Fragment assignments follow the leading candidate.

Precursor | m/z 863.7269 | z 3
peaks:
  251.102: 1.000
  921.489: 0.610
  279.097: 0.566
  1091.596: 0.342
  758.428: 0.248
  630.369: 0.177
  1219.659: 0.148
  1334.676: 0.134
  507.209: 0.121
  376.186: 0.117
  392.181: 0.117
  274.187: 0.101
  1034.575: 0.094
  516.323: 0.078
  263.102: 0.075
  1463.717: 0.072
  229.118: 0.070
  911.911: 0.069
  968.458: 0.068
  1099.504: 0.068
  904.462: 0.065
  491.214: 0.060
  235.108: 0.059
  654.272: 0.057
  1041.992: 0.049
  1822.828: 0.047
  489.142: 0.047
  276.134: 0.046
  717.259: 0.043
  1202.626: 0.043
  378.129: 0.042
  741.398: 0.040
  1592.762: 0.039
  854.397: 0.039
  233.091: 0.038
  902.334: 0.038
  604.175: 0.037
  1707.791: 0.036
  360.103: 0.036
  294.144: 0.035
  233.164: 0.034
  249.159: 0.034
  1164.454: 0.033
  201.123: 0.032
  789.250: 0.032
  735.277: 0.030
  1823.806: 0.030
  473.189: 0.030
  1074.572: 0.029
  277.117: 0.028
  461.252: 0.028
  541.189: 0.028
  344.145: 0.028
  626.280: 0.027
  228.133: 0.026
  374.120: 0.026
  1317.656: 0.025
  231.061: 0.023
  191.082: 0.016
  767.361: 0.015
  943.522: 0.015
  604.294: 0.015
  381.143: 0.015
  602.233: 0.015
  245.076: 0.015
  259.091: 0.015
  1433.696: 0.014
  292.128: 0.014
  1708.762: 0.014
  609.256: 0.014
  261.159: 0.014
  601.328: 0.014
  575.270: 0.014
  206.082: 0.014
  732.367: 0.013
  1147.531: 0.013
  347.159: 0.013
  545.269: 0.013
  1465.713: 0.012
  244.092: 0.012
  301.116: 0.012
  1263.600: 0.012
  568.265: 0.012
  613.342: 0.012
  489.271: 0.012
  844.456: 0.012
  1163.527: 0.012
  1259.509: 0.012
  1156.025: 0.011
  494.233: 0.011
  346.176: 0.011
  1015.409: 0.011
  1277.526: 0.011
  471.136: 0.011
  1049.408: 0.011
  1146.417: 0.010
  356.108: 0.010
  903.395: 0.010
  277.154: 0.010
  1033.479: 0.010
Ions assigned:
201.123: LD-CO internal
229.118: LD internal
231.061: DD internal
233.164: FL-CO internal
235.108: DF-CO internal
244.092: DQ internal
245.076: DE internal
249.159: YL-CO internal
251.102: a2
259.091: EE internal
261.159: FL internal
263.102: DF internal
274.187: y2
277.154: YL internal
279.097: b2
292.128: YQ internal
301.116: DQG internal
344.145: LDD internal
356.108: DEE-H2O internal
360.103: DDE internal
374.120: DEE internal
376.186: LDF internal
392.181: b3
461.252: y6 2+
473.189: LDDE internal
489.142: DDEE internal
489.271: LDFL internal
491.214: DFLD internal
507.209: b4
516.323: y3
613.342: y4-NH3
626.280: a5
630.369: y4
654.272: b5
732.367: y11 2+
741.398: y5-NH3
758.428: y5
767.361: b6
854.397: y13 2+
903.395: y14-NH3 2+
904.462: y6-NH3
911.911: y14 2+
921.489: y6
968.458: y15 2+
1033.479: y16-NH3 2+
1034.575: y7
1041.992: y16 2+
1074.572: y8-NH3
1091.596: y8
1099.504: y17 2+
1147.531: y18-NH3 2+
1202.626: y9-NH3
1219.659: y9
1317.656: y10-NH3
1334.676: y10
1463.717: y11
1592.762: y12
1707.791: y13
1822.828: y14
Candidate: DYLDFLDDEEDQGIYQNK(+114.04)VR (confident)
PTMs: a diglycine remnant of ubiquitin on K18
Chemical formula: C112H165N29O42
Calculated monoisotopic mass: 2588.1667 Da
Share of listed intensity explained: 87%
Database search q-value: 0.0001
Organism: Mus musculus

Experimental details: Material from Mus musculus was analysed. Digestion: trypsin. Fragment spectra were generated by HCD and measured on Q Exactive.